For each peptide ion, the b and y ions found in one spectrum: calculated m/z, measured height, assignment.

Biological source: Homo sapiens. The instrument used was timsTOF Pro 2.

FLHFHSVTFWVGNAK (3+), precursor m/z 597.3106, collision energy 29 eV
-----
337.685,39% = y6++
385.193,100% = b6++
389.214,23% = y4
398.219,43% = b3
434.727,45% = b7++
461.743,61% = y8++
485.251,74% = b8++
488.283,83% = y5
545.287,41% = b4
558.785,70% = b9++
623.322,25% = y11++
651.825,39% = b10++
674.362,53% = y6
682.346,20% = b5
696.857,95% = y12++
701.359,30% = b11++
765.386,71% = y13++
769.378,94% = b6
821.430,28% = y7
821.928,60% = y14++
822.410,36% = b14++
868.446,49% = b7
922.478,23% = y8
969.494,26% = b8
1021.547,35% = y9
1108.579,9% = y10
1116.562,9% = b9
1302.642,12% = b10
-----

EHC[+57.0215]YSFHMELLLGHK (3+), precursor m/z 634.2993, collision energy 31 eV
-----
267.109,82% = b2
341.193,56% = y3
427.139,54% = b3
454.277,71% = y4
539.297,72% = y9++
567.361,73% = y5
611.226,70% = b9++
612.832,38% = y10++
656.348,100% = y11++
667.768,68% = b10++
677.235,52% = b5
680.445,51% = y6
737.879,93% = y12++
809.488,57% = y7
817.895,75% = y13++
824.303,56% = b6
940.528,68% = y8
1077.587,51% = y9
1617.719,48% = b13
-----

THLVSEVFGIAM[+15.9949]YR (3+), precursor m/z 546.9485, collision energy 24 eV
-----
437.218,74% = y7++
485.218,27% = y3
486.752,59% = y8++
538.298,45% = b5
556.255,52% = y4
667.341,91% = b6
669.339,31% = y5
726.360,100% = y6
766.409,69% = b7
769.395,17% = y13++
873.429,59% = y7
913.478,30% = b8
970.499,39% = b9
972.497,53% = y8
-----

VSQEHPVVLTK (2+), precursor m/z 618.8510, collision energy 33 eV
-----
248.160,30% = y2
361.245,35% = y3
444.209,37% = b4
460.313,28% = y4
559.381,40% = y5
581.268,59% = b5
656.434,49% = y6
678.321,23% = b6
777.389,43% = b7
793.493,75% = y7
876.457,100% = b8
922.536,61% = y8
989.541,67% = b9
1050.594,49% = y9
1090.589,19% = b10
1137.626,25% = y10
-----

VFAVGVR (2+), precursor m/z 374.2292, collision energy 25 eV
-----
247.144,18% = b2
318.181,15% = b3
331.209,19% = y3
430.277,40% = y4
474.271,14% = b5
501.314,77% = y5
648.383,100% = y6
-----

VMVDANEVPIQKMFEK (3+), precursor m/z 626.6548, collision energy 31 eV
-----
276.155,46% = y2
423.224,50% = y3
510.781,50% = y8++
554.264,47% = y4
560.315,12% = y9++
681.858,51% = y11++
682.359,100% = y5
759.334,46% = b7
774.890,44% = y13++
810.418,22% = y6
824.424,56% = y14++
858.403,23% = b8
923.502,49% = y7
1020.555,47% = y8
1119.623,31% = y9
1548.773,24% = y13
-----